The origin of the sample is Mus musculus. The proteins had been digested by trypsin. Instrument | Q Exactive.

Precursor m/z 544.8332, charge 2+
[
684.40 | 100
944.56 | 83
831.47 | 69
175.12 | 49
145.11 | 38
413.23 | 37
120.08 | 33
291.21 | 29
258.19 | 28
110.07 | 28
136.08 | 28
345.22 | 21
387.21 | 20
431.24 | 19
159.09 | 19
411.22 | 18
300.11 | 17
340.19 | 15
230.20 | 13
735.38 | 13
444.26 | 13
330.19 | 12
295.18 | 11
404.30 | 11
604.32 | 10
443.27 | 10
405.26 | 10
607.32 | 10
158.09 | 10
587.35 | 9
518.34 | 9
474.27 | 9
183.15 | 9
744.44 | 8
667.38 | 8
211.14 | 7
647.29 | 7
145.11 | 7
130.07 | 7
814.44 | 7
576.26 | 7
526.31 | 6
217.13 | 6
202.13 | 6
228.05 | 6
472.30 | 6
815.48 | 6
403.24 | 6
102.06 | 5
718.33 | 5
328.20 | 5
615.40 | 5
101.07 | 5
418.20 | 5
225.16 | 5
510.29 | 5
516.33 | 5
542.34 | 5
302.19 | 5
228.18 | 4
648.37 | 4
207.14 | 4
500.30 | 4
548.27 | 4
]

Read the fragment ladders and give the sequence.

Precursor m/z = 544.8332, charge = 2+, neutral mass = 1087.652 Da.

The y ladder begins at 19.018 (water plus a proton) and is read from the C-terminus:
y1 175.12: +156.10 = R
y3 345.22: +170.10 = a gap that fits A + V, or G + L/I (order open)
y4 474.27: +129.05 = E
y5 587.35: +113.08 = L/I
y6 684.40: +97.05 = P
y7 831.47: +147.07 = F
From the final y ion to the full peptide (MH+): 257.19 = L/I with the terminal +144.10

We read the b series from the N-terminus, starting from a proton (1.007):
b1 258.19: +257.18 = L/I with the terminal +144.10
b2 405.26: +147.07 = F
b4 615.40: +210.14 = a gap that fits L/I + P (order open)
b5 744.44: +129.04 = E
b6 815.48: +71.04 = A
Subtracting water and the last b ion from MH+: 255.17 = a gap that fits R + V (order open)

Between the cleavages of b 815.48 and y 175.12, by the precursor mass: 99.07 = V

Match = (itraq4)-LFPLEAVR, mass (calc.) = 1087.651 Da. Note that the steps do not separate L from I.

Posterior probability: 0.99
Annotated peaks:
- immonium E, 102.06
- immonium F, 120.08
- cleaved tag, 145.11
- y1-NH3, 158.09
- y1, 175.12
- a1, 230.20
- b1, 258.19
- y3-NH3, 328.20
- internal-PLE, 340.19
- y3, 345.22
- b2, 405.26
- internal-PLEA, 411.22
- y4, 474.27
- internal-PLEAV, 510.29
- y5, 587.35
- b4, 615.40
- y6-NH3, 667.38
- y6, 684.40
- b5, 744.44
- y7-NH3, 814.44
- b6, 815.48
- y7, 831.47